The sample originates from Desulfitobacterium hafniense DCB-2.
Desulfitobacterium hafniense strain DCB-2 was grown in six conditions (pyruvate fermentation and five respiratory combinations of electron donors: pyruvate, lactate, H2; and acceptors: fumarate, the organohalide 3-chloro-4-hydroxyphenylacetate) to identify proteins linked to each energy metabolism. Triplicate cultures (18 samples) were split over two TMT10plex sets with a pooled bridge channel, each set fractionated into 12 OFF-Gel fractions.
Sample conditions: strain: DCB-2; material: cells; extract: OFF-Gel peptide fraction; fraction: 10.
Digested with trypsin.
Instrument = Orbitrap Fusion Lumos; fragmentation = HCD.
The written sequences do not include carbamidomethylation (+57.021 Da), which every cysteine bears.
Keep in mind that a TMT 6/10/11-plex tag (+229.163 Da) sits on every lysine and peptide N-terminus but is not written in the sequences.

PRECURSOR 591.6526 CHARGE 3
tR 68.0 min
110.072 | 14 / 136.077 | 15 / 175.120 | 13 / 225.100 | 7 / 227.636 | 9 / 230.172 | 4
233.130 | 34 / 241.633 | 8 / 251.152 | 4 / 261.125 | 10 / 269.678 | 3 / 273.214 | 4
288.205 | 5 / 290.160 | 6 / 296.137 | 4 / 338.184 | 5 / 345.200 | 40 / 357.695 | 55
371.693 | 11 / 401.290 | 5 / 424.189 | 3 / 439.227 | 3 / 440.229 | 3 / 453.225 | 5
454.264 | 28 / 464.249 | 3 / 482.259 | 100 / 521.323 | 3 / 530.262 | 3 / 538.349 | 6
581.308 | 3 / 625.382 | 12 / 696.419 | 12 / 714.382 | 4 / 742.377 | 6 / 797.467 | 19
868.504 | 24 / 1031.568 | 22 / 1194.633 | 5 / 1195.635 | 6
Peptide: DHPYYATASHLLR
Reliability: high, 99%
Molecular formula: C78[13C]4H122N21[15N]O22
Mass error: +8.5 ppm
Matched intensity: 85%
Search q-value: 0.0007
Organism: Desulfitobacterium hafniense
Stretches of unproven order: none
Peak assignments: 110.072 is immonium H, 136.077 is immonium Y, 175.120 is y1, 225.100 is int. SH, 230.172 is intact tag, 233.130 is int. PY-CO, 241.633 is b2++, 251.152 is int. HL, 261.125 is int. PY, 269.678 is y4++, 288.205 is y2, 290.160 is b3++, 296.137 is int. ASH, 338.184 is int. SHL, 345.200 is b1, 371.693 is b4++, 401.290 is y3, 424.189 is int. PYY, 453.225 is b5++, 454.264 is a2, 464.249 is b2-H2O, 482.259 is b2, 521.323 is y4-NH3, 530.262 is b7-H2O++, 538.349 is y4, 625.382 is y5, 696.419 is y6, 714.382 is a4, 742.377 is b4, 797.467 is y7, 868.504 is y8, 1031.568 is y9, 1194.633 is y10, 1195.635 is y10 isotope